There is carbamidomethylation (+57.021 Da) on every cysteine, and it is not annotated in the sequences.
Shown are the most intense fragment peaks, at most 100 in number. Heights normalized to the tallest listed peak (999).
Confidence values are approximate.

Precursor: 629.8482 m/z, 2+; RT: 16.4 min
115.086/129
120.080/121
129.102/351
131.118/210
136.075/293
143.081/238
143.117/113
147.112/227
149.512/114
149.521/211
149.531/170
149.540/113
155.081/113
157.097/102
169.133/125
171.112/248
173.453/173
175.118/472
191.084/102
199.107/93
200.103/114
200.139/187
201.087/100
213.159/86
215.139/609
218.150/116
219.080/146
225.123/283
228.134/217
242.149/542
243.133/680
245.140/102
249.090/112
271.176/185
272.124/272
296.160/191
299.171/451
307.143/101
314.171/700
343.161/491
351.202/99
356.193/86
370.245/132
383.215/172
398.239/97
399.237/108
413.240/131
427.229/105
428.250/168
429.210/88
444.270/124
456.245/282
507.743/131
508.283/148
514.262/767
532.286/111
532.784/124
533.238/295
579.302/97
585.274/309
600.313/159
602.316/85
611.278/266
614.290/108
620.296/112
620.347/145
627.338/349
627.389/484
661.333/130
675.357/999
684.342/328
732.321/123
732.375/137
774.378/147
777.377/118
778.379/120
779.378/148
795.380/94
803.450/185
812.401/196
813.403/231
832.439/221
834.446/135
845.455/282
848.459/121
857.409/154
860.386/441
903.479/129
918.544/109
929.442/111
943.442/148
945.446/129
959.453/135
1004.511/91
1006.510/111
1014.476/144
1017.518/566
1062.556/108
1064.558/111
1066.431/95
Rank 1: LEAVLAKPECK picked at isotope +1 (confidence 0.85); alternatively AAEALKPAGQFR (confidence 0.10)
Formula: C55H96N14O17S | Theoretical neutral mass: 1256.6799 Da | Backbone bonds with an ion: 8 of 10 | Stretches of unproven order: L1-E2, P8-E9
Matched peaks for the first candidate: 147.112 = y1; 307.143 = y2; 533.238 = y4; 661.333 = y5; 732.375 = y6; 845.455 = y7; 508.283 = y9(2+); 243.133 = b2; 314.171 = b3; 413.240 = b4; 129.102 = y1-H2O; 225.123 = b2-H2O; 296.160 = b3-H2O; 215.139 = a2; 620.347 = p-H2O(2+)
Apparently also in the isolation window: ELAMQVSDHAR/2 at m/z 628.81, with 175.118 = y1; 383.215 = y3; 585.274 = y5; 684.342 = y6; 812.401 = y7; 943.442 = y8; 1014.476 = y9

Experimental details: Digestion: trypsin. Run on Orbitrap Fusion, fragmented with HCD.